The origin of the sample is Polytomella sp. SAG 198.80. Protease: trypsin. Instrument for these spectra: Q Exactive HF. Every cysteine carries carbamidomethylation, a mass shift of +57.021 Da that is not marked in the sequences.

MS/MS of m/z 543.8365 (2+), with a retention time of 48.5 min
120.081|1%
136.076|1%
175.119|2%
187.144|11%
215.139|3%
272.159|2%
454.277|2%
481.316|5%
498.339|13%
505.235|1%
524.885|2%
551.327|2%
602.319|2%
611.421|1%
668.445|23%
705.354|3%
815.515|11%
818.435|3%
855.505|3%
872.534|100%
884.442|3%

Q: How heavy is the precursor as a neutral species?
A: It comes to 1085.658 Da, via (m/z − 1.00728) × 2.

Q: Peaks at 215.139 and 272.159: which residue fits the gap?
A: The spacing comes out at 57.020. That corresponds to glycine (G), residue mass 57.021.

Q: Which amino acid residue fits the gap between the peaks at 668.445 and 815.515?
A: Gap 147.070: phenylalanine (F), residue mass 147.068.

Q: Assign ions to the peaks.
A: 120.081 is imm. F; 175.119 is y1; 187.144 is a2; 215.139 is b2; 272.159 is b3; 481.316 is y4-NH3; 498.339 is y4; 611.421 is y5; 668.445 is y6; 815.515 is y7; 855.505 is y8-NH3; 872.534 is y8

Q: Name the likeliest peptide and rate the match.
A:
1. TLGFGLPIIR: 99%

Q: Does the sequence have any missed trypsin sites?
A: No missed sites.

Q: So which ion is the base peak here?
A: Peak m/z 872.534 -> y8: the last 8 residues (GFGLPIIR), charge 1+.

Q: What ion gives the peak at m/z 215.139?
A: What appears at m/z 215.139 is b2, namely the first 2 residues (TL), charge 1+.

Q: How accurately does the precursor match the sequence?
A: Compared with the calculated m/z (543.8371), the error amounts to -1.2 ppm.